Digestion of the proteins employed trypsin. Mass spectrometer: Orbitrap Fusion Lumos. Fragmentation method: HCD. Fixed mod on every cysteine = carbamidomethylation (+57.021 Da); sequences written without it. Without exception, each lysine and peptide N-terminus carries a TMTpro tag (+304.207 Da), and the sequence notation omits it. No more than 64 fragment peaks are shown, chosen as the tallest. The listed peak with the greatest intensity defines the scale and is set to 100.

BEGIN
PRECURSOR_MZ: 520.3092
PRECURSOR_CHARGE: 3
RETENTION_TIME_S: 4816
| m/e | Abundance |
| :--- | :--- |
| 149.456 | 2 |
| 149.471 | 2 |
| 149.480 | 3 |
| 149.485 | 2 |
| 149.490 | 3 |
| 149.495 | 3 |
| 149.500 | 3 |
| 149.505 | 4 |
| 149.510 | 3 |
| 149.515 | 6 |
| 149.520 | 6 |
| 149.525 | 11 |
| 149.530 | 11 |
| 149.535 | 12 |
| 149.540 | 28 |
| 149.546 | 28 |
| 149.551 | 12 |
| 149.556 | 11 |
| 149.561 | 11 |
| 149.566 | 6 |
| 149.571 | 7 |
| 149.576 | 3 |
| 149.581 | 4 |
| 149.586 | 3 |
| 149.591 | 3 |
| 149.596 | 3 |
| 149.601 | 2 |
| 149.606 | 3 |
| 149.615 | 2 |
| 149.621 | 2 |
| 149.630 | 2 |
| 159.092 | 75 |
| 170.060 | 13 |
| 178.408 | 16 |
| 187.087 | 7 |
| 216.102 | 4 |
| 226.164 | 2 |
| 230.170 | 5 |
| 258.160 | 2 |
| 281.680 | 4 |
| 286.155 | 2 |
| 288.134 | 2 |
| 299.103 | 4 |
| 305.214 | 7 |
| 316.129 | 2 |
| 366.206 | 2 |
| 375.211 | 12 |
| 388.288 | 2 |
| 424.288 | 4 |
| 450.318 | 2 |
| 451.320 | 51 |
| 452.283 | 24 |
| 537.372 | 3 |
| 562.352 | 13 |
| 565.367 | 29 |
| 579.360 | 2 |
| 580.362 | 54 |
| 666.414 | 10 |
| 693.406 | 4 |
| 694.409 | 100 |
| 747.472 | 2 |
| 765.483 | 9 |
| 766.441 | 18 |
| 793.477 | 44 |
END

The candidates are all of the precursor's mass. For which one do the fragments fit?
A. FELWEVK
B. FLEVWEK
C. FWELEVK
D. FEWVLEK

Candidate B. Matched b and y ions per candidate: 4 for A, 8 for B, 3 for C and 4 for D.

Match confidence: confident, 98%
Ion assignments: 694.409 b3, 159.092 W immonium, 580.362 y2, 451.320 y1, 793.477 b4, 565.367 b2, 452.283 b1, 766.441 y3, 562.352 y2-H2O, 375.211 y3-NH3 2+, 666.414 a3, 765.483 a4, 305.214 cleaved tag, 424.288 a1, 281.680 y2-H2O 2+, 537.372 a2, 258.160 int(VW-CO), 316.129 int(WE), 286.155 int(VW), 226.164 y1 2+, 288.134 int(WE-CO)